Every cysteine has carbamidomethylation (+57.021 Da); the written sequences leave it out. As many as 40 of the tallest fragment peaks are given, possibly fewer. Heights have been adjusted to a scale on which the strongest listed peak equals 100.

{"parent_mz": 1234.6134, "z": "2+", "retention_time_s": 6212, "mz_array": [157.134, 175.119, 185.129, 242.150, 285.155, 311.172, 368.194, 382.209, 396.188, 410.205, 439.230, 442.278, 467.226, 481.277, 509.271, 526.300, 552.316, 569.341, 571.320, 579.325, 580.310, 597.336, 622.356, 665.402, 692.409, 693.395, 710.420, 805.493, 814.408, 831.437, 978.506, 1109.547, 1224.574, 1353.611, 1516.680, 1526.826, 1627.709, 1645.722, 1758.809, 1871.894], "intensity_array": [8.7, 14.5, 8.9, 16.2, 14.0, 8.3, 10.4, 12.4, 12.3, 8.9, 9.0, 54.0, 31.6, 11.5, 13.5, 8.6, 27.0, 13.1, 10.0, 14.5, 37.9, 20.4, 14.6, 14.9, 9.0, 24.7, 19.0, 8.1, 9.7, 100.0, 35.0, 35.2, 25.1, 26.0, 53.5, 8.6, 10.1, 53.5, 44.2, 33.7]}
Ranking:
1. ALGANGLLIEYEDMFPYEGPLR (prob. 0.99)
Calculated mass: 2467.2093 Da
Error: +1.2 ppm
Explained intensity: 83%
Cleavages seen: 14 of 21
Organism: Homo sapiens
Peak labels: 175.119 = y1; 442.278 = y4; 571.320 = y5; 831.437 = y7; 978.506 = y8; 1109.547 = y9; 1224.574 = y10; 1353.611 = y11; 1516.680 = y12; 1645.722 = y13; 1758.809 = y14; 1871.894 = y15; 185.129 = b2; 242.150 = b3; 597.336 = b7; 710.420 = b8; 814.408 = y7-NH3; 1627.709 = y13-H2O; 410.205 = b5-NH3; 467.226 = b6-NH3; 579.325 = b7-H2O; 580.310 = b7-NH3; 692.409 = b8-H2O; 693.395 = b8-NH3; 805.493 = b9-H2O; 157.134 = a2; 569.341 = a7; 285.155 = internal-NGL

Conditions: Species: Homo sapiens. Experimental condition: material: kidney tissue; method: LC-MS/MS, Q Exactive HF. The digesting enzyme was trypsin. Fragmentation mode: HCD.